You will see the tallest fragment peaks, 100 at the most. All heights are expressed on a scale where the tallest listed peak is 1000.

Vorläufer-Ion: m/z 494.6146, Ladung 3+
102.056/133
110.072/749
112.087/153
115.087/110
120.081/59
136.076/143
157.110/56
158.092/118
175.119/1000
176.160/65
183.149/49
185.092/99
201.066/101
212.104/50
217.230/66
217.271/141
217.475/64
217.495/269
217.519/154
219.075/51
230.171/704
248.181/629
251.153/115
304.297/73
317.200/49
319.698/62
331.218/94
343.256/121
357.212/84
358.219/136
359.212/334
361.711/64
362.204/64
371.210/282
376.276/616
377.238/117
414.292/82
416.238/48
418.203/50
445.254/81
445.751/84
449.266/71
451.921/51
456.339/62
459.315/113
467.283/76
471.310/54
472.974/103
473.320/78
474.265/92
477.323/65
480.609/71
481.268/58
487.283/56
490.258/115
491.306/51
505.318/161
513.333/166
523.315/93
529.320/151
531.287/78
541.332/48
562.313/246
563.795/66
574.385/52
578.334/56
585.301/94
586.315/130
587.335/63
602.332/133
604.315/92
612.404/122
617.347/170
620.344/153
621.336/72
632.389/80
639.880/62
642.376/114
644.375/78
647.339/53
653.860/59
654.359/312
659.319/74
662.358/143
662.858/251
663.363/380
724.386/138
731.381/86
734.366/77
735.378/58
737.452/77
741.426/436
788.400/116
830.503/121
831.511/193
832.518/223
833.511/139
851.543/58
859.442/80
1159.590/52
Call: [TMT6plex]-EPERPLLQDR - 0.99
Formula: C61[13C]4H109N18[15N]O20; Calculated monoisotopic mass: 1480.8201 Da; Explained intensity: 31%; Backbone bonds with an ion: 7 of 9; Order not shown by the fragments: P2-E3, Q8-D9
Peak annotations:
102.056 → imm. E
112.087 → imm. R-NH3
158.092 → y1-NH3
175.119 → y1
230.171 → tag ion
331.218 → a1
359.212 → b1
362.204 → b4-H2O(2+)
371.210 → b4(2+)
418.203 → y3
449.266 → y7(2+)
531.287 → y4
562.313 → y9(2+)
585.301 → b3
644.375 → y5
654.359 → b9(2+)
724.386 → b4-NH3
741.426 → y6

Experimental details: The specimen is from Rattus norvegicus. Sample details: material: adenohypophysis; multiplexed conditions: negative control and GnRH (gonadorelin) treated. Proteins were subjected to digestion with trypsin. The spectra come from Q Exactive HF, and fragmentation was by HCD.